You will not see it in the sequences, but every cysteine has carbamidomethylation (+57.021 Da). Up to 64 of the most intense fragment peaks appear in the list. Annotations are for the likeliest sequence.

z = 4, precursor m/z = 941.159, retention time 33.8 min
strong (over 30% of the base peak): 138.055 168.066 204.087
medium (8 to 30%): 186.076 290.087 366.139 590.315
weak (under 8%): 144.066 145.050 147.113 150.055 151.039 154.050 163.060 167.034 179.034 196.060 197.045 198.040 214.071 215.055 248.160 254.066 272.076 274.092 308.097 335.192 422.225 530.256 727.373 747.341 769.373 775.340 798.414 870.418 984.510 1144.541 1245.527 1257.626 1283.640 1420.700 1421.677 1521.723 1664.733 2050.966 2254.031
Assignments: nothing assigned
Potential peptides: no confident match
Observed mass: 3760.607 Da

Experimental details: The sample was obtained from Equus caballus. Conditions of this sample: material: synovial fluid; health: healthy; collection: post mortem, abattoir; extract: ProteoMiner low-abundance protein enrichment, on-bead tryptic digest. Protease for the digest: trypsin. MS used: Q Exactive.